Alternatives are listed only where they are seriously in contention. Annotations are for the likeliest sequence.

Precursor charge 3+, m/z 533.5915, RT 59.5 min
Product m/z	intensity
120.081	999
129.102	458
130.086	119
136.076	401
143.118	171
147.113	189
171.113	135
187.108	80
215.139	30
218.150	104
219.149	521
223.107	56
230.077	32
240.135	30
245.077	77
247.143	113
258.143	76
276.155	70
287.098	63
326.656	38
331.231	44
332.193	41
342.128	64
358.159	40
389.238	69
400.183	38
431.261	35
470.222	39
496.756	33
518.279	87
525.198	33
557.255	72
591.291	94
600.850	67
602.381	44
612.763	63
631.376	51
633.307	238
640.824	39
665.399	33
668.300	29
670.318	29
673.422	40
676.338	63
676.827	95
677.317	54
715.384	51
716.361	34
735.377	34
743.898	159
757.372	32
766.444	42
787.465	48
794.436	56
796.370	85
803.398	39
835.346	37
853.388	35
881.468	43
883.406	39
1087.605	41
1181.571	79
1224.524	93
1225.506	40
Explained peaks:
120.081: Imm-F
129.102: y1-H2O+
130.086: y1-NH3+
136.076: Imm-Y
147.113: y1+
219.149: a2+
245.077: internal ED
247.143: b2+
258.143: y2-H2O+
276.155: y2+
342.128: internal PED
358.159: internal DEL
389.238: y3+
470.222: internal KPED
518.279: y4+
612.763: y10++
633.307: y5+
668.300: y11-NH3++
716.361: b6+
796.370: y6+
803.398: b7+
883.406: y7+
1224.524: y10+
Ranking:
1. FVKPEDSYDELEK, probability 0.99
Chemical formula: C72H107N15O26
Theoretical neutral mass: 1597.7512 Da
Precursor mass error: +0.9 ppm
Matched intensity: 63%
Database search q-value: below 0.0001
Measured neutral mass: 1597.753 Da
Probable second peptide in the scan: EGKGSQTLYSIVGQK, charge 3, m/z 532.29; its peaks: y3+ 332.193, y4+ 431.261, y6+ 631.376, y7+ 794.436

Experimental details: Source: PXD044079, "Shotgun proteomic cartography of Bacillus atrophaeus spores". Taxon: Bacillus atrophaeus ATCC 9372. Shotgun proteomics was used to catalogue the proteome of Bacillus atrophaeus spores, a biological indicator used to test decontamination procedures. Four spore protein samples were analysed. The peptides come from proteins digested with trypsin. Run on Q Exactive HF.